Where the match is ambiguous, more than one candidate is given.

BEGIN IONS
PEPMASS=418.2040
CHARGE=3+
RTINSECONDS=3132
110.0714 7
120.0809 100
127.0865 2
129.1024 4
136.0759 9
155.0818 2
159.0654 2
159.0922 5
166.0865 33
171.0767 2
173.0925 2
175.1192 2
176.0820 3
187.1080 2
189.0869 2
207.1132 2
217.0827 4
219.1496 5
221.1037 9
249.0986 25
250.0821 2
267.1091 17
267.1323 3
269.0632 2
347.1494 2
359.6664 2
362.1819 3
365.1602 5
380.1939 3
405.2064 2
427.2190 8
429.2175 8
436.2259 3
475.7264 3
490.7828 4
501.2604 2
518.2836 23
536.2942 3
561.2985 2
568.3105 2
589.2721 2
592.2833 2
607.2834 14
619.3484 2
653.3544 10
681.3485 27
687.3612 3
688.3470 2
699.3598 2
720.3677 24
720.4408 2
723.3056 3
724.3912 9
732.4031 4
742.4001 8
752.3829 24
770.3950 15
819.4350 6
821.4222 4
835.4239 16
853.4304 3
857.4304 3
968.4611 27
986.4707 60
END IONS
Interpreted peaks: 166.0865: y1 +F | 267.1323: y2 +T | 267.1091: b2 +EH | 380.1939: b3 +I | 536.2942: b4 +R | 699.3598: b5 +Y | 770.3950: b6 +A | 436.2259: b7^2+ +T | 986.4707: b8 +D | 249.0986: b2-H2O | 362.1819: b3-H2O | 518.2836: b4-H2O | 681.3485: b5-H2O | 752.3829: b6-H2O | 853.4304: b7-H2O | 427.2190: b7-H2O^2+ | 968.4611: b8-H2O | 742.4001: a6 | 155.0818: internal AT-H2O | 173.0925: internal AT | 189.0869: internal TD-CO | 217.0827: internal TD | 110.0714: immonium H | 120.0809: immonium F | 136.0759: immonium Y
Candidate: EHIRYATDTF, probability 0.99
Chemical formula: C56H81N15O18
Calculated monoisotopic mass: 1251.5884 Da
Matched intensity: 70%
Cleavages seen: 8 of 9
Species: Homo sapiens
Residues the ladder does not order: E1-H2

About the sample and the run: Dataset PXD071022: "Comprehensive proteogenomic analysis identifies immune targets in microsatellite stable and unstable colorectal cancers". Material from Homo sapiens was analysed. Conditions of this sample: material: primary tumor tissue (colon); clinical group: colorectal adenocarcinoma; extract: HLA class I peptides (W6/32 immunoprecipitation). The peptides were measured without protease digestion. The measurements were made on Orbitrap Ascend.